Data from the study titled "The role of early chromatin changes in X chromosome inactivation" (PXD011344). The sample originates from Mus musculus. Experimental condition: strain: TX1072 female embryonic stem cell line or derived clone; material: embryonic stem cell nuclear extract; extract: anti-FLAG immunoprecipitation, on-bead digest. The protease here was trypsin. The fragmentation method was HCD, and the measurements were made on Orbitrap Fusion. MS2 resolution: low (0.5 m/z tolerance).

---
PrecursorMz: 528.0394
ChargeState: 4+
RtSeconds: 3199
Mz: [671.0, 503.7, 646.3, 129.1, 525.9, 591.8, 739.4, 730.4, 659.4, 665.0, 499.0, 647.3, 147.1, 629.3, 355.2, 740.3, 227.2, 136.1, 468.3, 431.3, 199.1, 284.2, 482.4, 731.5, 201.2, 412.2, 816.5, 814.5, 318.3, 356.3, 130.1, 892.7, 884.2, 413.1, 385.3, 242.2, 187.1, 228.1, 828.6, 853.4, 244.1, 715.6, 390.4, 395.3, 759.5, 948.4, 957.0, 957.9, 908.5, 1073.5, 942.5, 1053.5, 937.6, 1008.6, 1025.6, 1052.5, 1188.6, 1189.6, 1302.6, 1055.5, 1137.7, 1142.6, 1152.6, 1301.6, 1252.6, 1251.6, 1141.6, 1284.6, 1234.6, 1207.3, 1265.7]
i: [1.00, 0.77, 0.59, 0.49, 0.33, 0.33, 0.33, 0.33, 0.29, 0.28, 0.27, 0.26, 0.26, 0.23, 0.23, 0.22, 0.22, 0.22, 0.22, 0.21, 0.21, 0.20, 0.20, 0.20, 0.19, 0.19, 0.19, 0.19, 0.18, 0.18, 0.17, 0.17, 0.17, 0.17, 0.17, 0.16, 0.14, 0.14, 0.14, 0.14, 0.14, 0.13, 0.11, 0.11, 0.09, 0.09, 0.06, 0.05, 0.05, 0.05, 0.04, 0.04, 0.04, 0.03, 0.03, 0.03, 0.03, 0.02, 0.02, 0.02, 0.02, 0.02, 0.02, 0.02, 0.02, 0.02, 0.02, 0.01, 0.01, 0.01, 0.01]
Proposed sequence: VPEQLLKLDEQGLSFQHK
ID confidence: confident, 99%
PTMs: none; Precursor error: +0.9 ppm; Cleavages seen: 14 of 17; Protein match: Signal-induced proliferation-associated 1-like protein 2 (Sipa1l2, Q80TE4); Position in protein: 592-609; Species: Mus musculus; Measured neutral mass: 2108.128 Da; Order not shown by the fragments: E10-Q11, S14-F15
Annotation: 129.1 (y1-H2O), 147.1 (y1), 284.2 (y2), 412.2 (y3), 629.3 (y5-NH3), 646.3 (y5), 671.0 (y17+++), 715.6 (y12++), 759.5 (y6), 816.5 (y7), 828.6 (y14++), 892.7 (y15++), 957.0 (y16++), 1055.5 (y9-H2O), 1073.5 (y9), 1188.6 (y10), 1189.6 (y10 M+1), 1301.6 (y11)